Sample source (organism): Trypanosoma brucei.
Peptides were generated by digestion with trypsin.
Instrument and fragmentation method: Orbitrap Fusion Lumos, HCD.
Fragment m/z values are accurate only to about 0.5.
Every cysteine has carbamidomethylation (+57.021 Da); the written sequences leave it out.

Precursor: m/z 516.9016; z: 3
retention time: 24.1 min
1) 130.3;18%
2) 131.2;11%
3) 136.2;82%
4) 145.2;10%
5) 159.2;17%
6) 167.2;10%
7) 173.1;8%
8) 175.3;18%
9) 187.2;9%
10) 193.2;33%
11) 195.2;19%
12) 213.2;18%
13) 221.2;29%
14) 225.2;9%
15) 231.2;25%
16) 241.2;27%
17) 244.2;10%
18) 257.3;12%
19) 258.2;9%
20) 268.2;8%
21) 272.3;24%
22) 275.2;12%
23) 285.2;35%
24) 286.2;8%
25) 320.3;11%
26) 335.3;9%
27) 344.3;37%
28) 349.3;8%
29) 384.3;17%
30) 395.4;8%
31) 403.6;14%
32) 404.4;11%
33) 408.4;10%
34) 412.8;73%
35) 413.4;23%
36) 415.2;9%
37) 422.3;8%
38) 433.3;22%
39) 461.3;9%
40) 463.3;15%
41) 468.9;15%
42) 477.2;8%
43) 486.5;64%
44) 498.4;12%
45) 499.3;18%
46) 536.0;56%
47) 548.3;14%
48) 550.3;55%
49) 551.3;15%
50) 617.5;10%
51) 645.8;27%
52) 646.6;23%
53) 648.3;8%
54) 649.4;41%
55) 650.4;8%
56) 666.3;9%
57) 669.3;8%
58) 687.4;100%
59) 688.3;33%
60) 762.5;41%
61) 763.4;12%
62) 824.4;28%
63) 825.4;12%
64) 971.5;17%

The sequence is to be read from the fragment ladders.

The precursor m/z of 516.9016 at charge 3+ translates to a neutral mass of 1547.683 Da.

The y-ion series, read from the C-terminus, with a start of 19.018 (water plus a proton):
y1 175.3: +156.3 = R
y3 349.3: +174.0 = tentatively S + S
y4 463.3: +114.0 = N
y5 550.3: +87.0 = S
y6 687.4: +137.1 = H
y7 824.4: +137.0 = H
y8 971.5: +147.1 = F
What remains between the final y ion and the whole peptide (MH+)? 577.2 = a gap, left open

Result: [gap 577.2]FHHSN[gap 174.0]R, incomplete where a mass is shown.

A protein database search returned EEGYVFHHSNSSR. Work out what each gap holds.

Gap 577.2 -> EEGYV (577.238)
Gap 174.0 -> SS (174.064)
Peptide mass: 1547.675 Da (calculated).

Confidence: 0.99
Interpreted peaks:
y1 +R: 175.3
y3 +SS: 349.3
y4 +N: 463.3
y5 +S: 550.3
y6 +H: 687.4
y6^2: 344.3
y7 +H: 824.4
y7^2: 412.8
y8 +F: 971.5
y8^2: 486.5
y9^2 +V: 536.0
y10^2 +Y: 617.5
y11^2 +G: 645.8
y2-H2O: 244.2
b2-H2O: 241.2
a2: 231.2
imm. Y: 136.2
y5 13C: 551.3
y6 13C: 688.3
y7 13C: 825.4